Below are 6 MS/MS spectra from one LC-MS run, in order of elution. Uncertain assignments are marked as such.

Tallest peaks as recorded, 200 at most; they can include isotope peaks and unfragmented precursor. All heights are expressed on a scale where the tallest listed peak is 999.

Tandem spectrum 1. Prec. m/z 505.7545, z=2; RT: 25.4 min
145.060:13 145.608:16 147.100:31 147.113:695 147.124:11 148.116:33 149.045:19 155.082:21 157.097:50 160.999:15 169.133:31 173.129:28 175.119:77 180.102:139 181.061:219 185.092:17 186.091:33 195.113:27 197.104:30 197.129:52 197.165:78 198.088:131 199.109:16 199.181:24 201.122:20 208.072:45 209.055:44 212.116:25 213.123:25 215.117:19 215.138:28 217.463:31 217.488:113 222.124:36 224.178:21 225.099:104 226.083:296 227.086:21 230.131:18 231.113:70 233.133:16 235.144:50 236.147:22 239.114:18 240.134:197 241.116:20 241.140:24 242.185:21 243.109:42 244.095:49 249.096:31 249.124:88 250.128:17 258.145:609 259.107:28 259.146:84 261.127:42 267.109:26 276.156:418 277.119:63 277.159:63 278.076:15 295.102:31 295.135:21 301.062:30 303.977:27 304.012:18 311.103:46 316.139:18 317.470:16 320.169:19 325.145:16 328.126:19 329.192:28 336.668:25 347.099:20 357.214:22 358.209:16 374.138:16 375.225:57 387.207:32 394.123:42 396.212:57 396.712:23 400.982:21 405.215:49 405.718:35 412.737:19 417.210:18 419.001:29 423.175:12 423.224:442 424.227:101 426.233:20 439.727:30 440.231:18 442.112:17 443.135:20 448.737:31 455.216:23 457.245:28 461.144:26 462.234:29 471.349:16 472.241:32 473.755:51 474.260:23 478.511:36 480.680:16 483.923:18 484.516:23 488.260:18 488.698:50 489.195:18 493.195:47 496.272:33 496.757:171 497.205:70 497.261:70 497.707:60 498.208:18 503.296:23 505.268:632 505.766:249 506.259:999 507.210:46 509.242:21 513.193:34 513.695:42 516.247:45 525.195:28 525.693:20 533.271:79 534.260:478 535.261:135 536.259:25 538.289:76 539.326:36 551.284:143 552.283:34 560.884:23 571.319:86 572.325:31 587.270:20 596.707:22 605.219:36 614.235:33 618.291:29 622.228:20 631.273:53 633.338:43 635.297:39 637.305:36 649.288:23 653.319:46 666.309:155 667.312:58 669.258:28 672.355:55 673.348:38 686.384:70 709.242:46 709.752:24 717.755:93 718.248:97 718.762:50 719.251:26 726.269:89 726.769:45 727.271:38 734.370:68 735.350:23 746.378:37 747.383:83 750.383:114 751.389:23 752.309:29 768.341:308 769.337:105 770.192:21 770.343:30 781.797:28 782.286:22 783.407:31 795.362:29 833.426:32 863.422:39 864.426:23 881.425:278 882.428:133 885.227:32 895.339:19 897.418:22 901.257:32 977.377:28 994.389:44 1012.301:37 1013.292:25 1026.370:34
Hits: no reliable match

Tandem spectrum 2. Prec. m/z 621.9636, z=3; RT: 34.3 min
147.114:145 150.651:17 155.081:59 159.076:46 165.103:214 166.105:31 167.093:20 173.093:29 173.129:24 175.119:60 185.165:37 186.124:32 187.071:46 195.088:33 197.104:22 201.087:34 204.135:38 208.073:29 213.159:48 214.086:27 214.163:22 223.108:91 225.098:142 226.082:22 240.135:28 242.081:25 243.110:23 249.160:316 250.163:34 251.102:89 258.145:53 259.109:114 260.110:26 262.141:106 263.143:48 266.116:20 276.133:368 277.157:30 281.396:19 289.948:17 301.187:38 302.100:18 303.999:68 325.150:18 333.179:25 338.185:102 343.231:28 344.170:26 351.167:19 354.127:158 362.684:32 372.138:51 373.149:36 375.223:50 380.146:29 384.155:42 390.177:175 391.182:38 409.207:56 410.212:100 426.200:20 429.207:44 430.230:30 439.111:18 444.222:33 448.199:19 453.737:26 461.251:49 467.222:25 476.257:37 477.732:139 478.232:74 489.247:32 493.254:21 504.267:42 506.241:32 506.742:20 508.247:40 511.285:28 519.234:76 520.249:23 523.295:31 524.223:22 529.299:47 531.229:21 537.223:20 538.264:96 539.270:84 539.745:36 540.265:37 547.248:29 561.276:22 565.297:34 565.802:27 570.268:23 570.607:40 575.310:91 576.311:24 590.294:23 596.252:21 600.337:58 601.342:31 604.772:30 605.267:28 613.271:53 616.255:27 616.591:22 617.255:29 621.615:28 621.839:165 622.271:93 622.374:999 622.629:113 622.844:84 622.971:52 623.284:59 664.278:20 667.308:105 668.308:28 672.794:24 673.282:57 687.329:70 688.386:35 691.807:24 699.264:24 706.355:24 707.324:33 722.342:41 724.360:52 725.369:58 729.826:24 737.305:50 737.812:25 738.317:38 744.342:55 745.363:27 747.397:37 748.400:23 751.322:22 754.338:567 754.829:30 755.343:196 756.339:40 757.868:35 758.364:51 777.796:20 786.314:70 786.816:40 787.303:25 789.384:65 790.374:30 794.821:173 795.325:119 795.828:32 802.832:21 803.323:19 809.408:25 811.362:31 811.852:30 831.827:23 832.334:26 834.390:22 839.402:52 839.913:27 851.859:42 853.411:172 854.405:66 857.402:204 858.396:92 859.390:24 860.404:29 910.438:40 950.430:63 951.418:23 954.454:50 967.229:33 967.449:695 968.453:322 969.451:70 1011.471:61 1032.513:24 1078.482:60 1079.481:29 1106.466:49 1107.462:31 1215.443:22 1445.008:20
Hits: unidentified
Part of the spectrum fits: FQNVSEAEYR [z=2] - 175.12 is y1, 276.13 is b2, 338.19 is y2, 390.18 is b3, 467.22 is y3, 489.25 is b4, 538.26 is y4, 667.31 is y5, 754.34 is y6, 853.41 is y7, 967.45 is y8

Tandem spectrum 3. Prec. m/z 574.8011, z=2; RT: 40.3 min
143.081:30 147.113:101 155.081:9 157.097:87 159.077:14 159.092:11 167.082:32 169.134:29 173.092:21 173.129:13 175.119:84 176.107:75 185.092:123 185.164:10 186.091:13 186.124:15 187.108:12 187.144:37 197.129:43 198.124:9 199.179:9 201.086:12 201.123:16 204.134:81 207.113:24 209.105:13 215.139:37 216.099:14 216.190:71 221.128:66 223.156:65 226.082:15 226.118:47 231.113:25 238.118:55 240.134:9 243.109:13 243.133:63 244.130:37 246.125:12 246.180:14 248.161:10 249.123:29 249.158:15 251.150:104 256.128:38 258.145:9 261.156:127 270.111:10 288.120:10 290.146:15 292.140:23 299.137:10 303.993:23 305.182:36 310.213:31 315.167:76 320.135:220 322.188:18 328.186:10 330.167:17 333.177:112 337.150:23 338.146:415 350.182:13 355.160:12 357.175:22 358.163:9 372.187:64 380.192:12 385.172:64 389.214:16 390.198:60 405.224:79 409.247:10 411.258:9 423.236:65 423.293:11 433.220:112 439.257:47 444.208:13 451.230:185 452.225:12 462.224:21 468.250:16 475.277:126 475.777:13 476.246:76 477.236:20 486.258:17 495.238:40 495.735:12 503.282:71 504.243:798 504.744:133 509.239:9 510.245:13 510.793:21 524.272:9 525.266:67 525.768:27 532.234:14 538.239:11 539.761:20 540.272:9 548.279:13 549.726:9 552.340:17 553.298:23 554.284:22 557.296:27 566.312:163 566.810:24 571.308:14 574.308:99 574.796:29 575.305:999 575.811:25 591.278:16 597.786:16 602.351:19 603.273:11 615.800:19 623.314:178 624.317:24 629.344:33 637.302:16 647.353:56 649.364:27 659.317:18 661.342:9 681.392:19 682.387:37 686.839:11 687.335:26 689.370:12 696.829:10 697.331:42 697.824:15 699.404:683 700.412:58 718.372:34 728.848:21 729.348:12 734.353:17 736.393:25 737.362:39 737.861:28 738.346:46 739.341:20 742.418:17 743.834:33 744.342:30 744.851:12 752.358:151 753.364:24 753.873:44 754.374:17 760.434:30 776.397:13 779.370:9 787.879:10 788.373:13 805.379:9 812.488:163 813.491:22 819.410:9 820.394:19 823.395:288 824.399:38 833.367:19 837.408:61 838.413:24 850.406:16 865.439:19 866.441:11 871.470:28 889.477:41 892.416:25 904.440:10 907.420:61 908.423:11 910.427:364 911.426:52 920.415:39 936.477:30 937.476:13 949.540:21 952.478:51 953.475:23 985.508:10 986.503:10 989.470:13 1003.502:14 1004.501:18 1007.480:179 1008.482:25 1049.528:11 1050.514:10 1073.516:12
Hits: {"VPSESPITYR": "tentative, 55%"}
What each peak is: 175.12 is y1, 649.36 is y5, 736.39 is y6, 865.44 is y7, 433.22 is y7++, 952.48 is y8, 1049.53 is y9, 525.27 is y9++, 197.13 is b2, 169.13 is a2, 574.80 is parent++, 525.77 is y9++ 13C, 866.44 is y7 13C, 953.48 is y8 13C
Probably co-isolated: AAPSAEFSVDR [z=2] - 143.08 is b2, 240.13 is b3, 290.15 is y2, 389.21 is y3, 476.25 is y4, 623.31 is y5, 752.36 is y6, 823.40 is y7, 910.43 is y8, 1007.48 is y9

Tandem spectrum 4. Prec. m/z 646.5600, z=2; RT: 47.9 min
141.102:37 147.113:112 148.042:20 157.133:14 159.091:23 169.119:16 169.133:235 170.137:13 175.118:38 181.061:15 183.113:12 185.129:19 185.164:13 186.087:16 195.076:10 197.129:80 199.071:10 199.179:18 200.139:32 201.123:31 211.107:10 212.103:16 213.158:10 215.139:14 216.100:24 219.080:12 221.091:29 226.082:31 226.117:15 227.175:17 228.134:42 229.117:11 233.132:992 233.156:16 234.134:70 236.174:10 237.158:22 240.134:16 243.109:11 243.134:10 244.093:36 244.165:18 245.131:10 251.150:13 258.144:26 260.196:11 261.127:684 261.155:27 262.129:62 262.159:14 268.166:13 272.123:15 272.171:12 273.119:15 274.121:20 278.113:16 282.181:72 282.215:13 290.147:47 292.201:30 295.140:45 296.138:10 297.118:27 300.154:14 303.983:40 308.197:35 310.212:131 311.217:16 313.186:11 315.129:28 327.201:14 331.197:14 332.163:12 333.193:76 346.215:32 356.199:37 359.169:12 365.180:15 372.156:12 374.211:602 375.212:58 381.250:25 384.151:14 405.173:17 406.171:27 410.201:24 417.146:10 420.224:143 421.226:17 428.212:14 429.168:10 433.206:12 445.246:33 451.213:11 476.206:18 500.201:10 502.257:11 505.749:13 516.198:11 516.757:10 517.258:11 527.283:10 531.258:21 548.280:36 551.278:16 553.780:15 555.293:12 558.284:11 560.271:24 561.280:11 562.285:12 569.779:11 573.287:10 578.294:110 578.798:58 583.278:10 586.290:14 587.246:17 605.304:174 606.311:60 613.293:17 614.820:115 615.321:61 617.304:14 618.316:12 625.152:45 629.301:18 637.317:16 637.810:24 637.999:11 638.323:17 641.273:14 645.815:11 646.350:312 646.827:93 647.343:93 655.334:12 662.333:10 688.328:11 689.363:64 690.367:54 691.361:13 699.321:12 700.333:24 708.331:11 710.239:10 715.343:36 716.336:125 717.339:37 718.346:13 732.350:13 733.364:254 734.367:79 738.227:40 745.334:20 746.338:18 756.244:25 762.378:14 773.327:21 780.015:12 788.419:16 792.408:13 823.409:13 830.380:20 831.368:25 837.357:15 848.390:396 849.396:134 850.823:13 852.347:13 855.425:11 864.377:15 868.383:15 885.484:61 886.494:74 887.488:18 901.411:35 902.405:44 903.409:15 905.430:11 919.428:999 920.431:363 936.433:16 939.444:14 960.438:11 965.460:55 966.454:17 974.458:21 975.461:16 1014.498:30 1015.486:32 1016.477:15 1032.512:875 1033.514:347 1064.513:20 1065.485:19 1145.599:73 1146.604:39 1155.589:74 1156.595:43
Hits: no confident match
Part of the spectrum fits: YGGQPVPNFPSK [z=2] - 147.11 is y1, 221.09 is b2, 278.11 is b3, 331.20 is y3, 406.17 is b4, 689.36 is y6, 885.48 is y8

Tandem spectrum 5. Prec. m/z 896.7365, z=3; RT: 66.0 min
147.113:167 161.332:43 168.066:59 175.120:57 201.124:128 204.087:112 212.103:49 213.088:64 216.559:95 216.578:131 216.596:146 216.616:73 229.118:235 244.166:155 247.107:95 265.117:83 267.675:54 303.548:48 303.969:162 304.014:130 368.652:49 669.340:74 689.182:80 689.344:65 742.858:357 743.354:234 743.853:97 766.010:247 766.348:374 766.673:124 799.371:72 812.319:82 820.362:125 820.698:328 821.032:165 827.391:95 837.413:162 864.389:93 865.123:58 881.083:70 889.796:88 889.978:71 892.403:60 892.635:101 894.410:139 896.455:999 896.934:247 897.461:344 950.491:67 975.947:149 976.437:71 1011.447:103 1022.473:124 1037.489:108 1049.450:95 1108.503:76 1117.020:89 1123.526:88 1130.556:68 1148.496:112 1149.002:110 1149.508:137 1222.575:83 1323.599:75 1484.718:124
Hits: unassigned

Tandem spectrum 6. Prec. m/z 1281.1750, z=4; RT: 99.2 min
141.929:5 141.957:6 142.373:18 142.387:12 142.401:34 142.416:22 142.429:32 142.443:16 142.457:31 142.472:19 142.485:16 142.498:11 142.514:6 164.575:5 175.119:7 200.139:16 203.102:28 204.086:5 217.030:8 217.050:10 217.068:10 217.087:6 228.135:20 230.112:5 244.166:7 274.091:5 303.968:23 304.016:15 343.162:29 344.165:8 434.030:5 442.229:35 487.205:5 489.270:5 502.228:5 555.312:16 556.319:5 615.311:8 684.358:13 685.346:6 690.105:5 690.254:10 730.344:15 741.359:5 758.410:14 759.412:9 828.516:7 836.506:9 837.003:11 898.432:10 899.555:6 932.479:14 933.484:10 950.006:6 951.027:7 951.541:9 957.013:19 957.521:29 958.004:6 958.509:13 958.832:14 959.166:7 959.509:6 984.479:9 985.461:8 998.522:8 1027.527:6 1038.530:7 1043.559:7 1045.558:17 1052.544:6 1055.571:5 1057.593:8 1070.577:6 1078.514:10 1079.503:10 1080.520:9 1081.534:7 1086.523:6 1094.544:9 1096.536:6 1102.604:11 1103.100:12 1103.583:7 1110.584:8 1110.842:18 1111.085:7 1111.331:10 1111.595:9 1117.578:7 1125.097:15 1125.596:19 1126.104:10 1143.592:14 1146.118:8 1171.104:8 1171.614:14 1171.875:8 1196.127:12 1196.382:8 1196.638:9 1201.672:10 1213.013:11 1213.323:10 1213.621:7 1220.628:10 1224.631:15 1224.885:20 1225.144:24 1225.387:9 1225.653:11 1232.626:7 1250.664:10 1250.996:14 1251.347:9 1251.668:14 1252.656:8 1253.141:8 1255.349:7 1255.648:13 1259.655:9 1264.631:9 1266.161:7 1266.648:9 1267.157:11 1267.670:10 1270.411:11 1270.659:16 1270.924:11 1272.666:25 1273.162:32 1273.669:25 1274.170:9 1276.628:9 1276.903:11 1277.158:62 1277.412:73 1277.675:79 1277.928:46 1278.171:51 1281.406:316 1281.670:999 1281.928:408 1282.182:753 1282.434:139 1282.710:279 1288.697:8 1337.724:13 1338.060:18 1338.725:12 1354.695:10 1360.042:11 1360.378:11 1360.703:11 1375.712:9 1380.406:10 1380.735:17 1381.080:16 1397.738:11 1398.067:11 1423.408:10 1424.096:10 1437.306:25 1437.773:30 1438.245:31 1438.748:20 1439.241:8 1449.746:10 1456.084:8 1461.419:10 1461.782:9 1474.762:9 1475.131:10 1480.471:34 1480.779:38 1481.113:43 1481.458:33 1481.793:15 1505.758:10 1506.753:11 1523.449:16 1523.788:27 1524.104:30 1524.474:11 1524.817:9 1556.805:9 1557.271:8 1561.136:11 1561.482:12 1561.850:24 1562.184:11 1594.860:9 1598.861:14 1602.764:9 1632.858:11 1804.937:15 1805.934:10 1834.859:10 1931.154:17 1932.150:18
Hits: unidentified

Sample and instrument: Sample species: Bos taurus. Conditions of this sample: material: testes parenchyma. Enzyme: trypsin. Fragment spectra were generated by HCD and measured on Q Exactive.